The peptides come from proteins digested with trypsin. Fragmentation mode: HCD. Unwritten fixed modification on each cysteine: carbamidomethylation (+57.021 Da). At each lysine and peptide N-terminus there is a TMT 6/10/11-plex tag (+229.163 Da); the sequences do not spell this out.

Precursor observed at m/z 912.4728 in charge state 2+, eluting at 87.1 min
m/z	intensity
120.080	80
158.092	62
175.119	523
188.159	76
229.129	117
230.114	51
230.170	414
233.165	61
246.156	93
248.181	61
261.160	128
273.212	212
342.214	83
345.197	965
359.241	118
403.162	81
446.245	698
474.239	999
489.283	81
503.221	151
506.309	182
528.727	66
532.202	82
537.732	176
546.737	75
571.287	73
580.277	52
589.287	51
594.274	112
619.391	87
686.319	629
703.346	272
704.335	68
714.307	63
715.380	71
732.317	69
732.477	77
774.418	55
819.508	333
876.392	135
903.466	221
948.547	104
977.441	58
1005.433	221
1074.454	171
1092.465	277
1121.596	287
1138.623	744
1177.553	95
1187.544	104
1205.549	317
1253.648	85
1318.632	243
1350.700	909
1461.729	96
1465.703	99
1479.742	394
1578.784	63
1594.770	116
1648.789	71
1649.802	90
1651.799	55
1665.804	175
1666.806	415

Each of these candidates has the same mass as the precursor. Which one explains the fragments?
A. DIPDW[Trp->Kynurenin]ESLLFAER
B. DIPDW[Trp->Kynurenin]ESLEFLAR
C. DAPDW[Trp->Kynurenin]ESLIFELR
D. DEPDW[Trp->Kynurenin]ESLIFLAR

D, that is, DEPDW[Trp->Kynurenin]ESLIFLAR. b and y ions that find a matching peak: 4 for A, 10 for B, 4 for C and 23 for D.

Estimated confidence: fairly high
Fragment matches: [(175.119, "y1"), (246.156, "y2"), (359.241, "y3"), (506.309, "y4"), (619.391, "y5"), (732.477, "y6"), (819.508, "y7"), (948.547, "y8"), (1138.623, "y9"), (1253.648, "y10"), (1350.700, "y11"), (1479.742, "y12"), (345.197, "b1"), (474.239, "b2"), (571.287, "b3"), (686.319, "b4"), (876.392, "b5"), (1005.433, "b6"), (1092.465, "b7"), (1205.549, "b8"), (1318.632, "b9"), (1465.703, "b10"), (1578.784, "b11"), (158.092, "y1-NH3"), (229.129, "y2-NH3"), (342.214, "y3-NH3"), (489.283, "y4-NH3"), (1121.596, "y9-NH3"), (1461.729, "y12-H2O"), (1074.454, "b7-H2O"), (1187.544, "b8-H2O"), (446.245, "a2"), (977.441, "a6"), (1177.553, "a8"), (903.466, "precursor-H2O^2"), (233.165, "internal IF-CO"), (261.160, "internal IF"), (403.162, "internal PDW[Trp->Kynurenin]"), (532.202, "internal EPDW[Trp->Kynurenin]"), (732.317, "internal PDW[Trp->Kynurenin]ESL"), (120.080, "Imm-F"), (230.170, "whole tag")]